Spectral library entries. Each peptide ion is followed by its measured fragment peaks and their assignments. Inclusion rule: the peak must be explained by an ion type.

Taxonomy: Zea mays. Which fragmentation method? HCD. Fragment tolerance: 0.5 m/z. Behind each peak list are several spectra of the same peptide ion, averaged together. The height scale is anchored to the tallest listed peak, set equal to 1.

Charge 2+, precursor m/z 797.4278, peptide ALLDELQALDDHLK
185.1:1.00 b2
298.2:0.13 b3
512.4:0.36 y4
609.4:0.09 y5-H2O
627.4:0.44 y5
649.1:0.10 y11++
705.6:0.19 y12++
740.5:0.49 y6
741.5:0.14 y6 isotope
793.5:0.24 y7-H2O
811.5:0.97 y7
854.6:0.07 b8
922.5:0.68 y8-NH3
939.6:0.49 y8
1163.7:0.11 y10-H2O
1181.7:0.28 y10
1182.7:0.13 y10 isotope
1278.7:0.08 y11-H2O
1296.7:0.61 y11
1297.7:0.28 y11 isotope
1409.8:0.22 y12
Confidence in the match: firm, 99%